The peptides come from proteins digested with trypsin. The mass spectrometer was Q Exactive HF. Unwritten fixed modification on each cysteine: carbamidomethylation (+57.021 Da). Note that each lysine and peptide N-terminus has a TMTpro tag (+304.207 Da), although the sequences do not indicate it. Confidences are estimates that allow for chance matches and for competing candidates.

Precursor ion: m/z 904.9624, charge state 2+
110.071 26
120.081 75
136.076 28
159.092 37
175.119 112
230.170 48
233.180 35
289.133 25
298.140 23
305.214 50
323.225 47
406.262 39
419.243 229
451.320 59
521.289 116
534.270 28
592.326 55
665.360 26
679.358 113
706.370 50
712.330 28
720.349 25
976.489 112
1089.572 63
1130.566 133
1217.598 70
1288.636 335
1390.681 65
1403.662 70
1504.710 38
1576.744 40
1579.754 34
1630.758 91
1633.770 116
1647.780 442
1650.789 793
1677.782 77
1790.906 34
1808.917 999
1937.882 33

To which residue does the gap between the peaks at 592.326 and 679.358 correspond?
Here the gap is 87.032, a match for serine (S) with its residue mass of 87.032.

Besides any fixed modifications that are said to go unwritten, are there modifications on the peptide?
No, none to report.

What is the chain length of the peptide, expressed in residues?
A total of 13 residues.

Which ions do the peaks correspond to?
1808.92 = precursor; 1288.64 = y11; 419.24 = y3; 1130.57 = y9; 521.29 = b2; 679.36 = b4; 175.12 = y1; 976.49 = b7; 1403.66 = y12; 1217.60 = y10; 1390.68 = b10; 1089.57 = b8; 592.33 = b3; 305.21 = tag ion; 406.26 = b1; 159.09 = imm. W; 712.33 = int PEALWD; 534.27 = y4; 720.35 = y5; 289.13 = y2-17; 298.14 = int PEA

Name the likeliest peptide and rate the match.
#1 TDASPEALWDIMR: very high, 99%